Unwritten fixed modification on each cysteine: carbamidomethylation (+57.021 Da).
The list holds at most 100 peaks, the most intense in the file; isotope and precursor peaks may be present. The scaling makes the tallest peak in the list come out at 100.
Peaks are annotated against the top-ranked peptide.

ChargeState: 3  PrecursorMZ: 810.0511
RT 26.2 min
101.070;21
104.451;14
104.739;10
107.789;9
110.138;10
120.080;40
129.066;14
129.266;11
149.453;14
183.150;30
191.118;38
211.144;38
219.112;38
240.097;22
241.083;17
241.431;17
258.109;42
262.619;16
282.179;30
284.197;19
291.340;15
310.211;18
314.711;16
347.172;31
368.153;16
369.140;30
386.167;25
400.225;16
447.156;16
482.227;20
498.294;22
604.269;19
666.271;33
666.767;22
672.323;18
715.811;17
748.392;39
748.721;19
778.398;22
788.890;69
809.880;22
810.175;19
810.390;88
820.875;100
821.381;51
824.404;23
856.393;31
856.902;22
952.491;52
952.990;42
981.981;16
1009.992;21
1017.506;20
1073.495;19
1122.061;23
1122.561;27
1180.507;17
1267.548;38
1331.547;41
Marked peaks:
y11: 1331.547
y11 2+: 666.271
y12 2+ +V: 715.811
y14 2+ +PL: 820.875
y15 2+ +A: 856.393
b2 +FA: 219.112
b3 +Q: 347.172
b5 +EQ: 604.269
y10-CH4SO: 1180.507
y11-CH4SO: 1267.548
a2: 191.118
int IAP: 282.179
int PLV: 310.211
int QEQ-H2O: 368.153
int QEQ: 386.167
int PLVST: 498.294
imm Q: 101.070
imm F: 120.080
y11 2+ isotope: 666.767
y14 2+ isotope: 821.381
Best candidate: FAQEQIAPLVSTM(ox)DENSKM(ox)EK
Probability: 90%
Elemental formula: C102H166N26O38S2; Intensity explained: 40%; Protein's organism: Homo sapiens

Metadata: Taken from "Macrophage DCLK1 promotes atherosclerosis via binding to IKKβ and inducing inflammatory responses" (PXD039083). The sample originates from Homo sapiens. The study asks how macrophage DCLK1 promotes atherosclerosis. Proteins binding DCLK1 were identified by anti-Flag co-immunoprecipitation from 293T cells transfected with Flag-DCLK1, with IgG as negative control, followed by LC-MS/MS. Conditions of this sample: strain: HEK293T; material: cell lysate immunoprecipitate; genotype: Flag-DCLK1 overexpression; extract: co-immunoprecipitation. The proteins underwent trypsin digestion. These are HCD spectra acquired on Q Exactive Plus.